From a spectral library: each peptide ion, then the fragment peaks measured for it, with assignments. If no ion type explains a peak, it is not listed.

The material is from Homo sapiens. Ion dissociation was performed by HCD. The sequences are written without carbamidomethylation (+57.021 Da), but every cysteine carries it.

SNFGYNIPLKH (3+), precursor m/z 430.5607
110.072 16 imm H
120.081 30 imm F
136.076 43 imm Y
156.077 58 y1
174.088 5 a2
183.150 10 int IP-CO
184.072 4 b2-H2O
185.056 24 b2-NH3
193.098 19 int GY-CO
202.083 56 b2
205.098 5 int FG
211.145 16 int IP
221.092 6 int GY
242.187 6 int LK
278.114 24 int YN
284.173 14 y2
335.136 17 int GYN
339.240 65 int PLK
389.147 10 b4-NH3
397.257 4 y3
442.754 6 y7^2+
448.219 5 int GYNI
452.323 6 int IPLK
471.267 9 y8^2+
476.298 4 y4-H2O
482.204 8 int NFGY
494.310 100 y4
544.800 8 y9^2+
545.302 9 y9^2+ M+1
607.394 14 y5
721.438 14 y6
941.518 4 y8
Conf.: almost certain

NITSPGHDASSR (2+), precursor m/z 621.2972
110.072 3 imm H
175.119 7 y1
200.140 92 a2
211.108 4 b2-NH3
228.135 36 b2
311.171 9 b3-H2O
329.184 4 b3
336.659 7 y6^2+
398.203 6 b4-H2O
413.694 36 y8^2+
420.221 36 y4
457.211 8 y9^2+
535.250 22 y5
672.305 10 y6
729.320 13 y7
826.381 100 y8
913.416 48 y9
1014.457 69 y10
Conf.: almost certain

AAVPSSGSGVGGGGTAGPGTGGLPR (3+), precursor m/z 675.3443
115.087 13 a2
127.086 9 int GP-CO
143.081 34 b2
155.082 16 int GP
159.076 5 int GT
175.119 8 y1
185.092 9 int PS
197.128 28 int VP
198.087 4 int GGT-H2O
212.103 9 int GPG
216.098 8 int GGT
228.134 5 int GGL
242.150 26 b3
255.146 11 y2-NH3
272.170 25 y2
368.708 28 y8-H2O^2+
377.714 48 y8^2+
397.219 5 y9-H2O^2+
406.226 20 y9^2+
416.174 5 int PSSGS
442.277 12 y4
499.299 36 y5
600.348 17 y6
657.370 29 y7
714.349 5 b9
736.410 3 y8-H2O
754.421 89 y8
811.441 100 y9
882.478 31 y10
882.940 16 y22-H2O^2+
883.419 28 y22-NH3^2+
891.941 17 y22^2+
892.441 21 y22^2+ M+1
1124.533 4 b15-H2O
1154.585 4 y14
1193.590 5 y15-H2O
Conf.: almost certain

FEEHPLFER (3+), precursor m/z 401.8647
110.071 28 imm H
112.087 1 imm R-NH3
120.081 100 imm F
158.092 2 y1-NH3
175.119 13 y1
183.149 7 int PL-CO
211.144 4 int PL
235.118 1 int HP
239.114 2 int EH-CO
249.097 15 int EH-H2O
249.122 15 a2
267.108 15 int EH
277.117 4 b2
287.134 1 y2-NH3
304.161 4 y2
331.186 13 y5^2+
358.210 1 int PLF
378.140 16 int EEH-H2O
390.710 6 y6-H2O^2+
396.151 11 int EEH
399.715 12 y6^2+
434.202 2 y3-NH3
451.229 24 y3
455.230 3 y7-H2O^2+
464.235 2 y7^2+
487.255 1 int PLFE
515.221 3 a4
519.754 17 y8-H2O^2+
528.759 6 y8^2+
543.218 2 b4
564.313 17 y4
643.356 1 y5-H2O
644.341 3 y5-NH3
661.365 98 y5
798.421 4 y6
Conf.: almost certain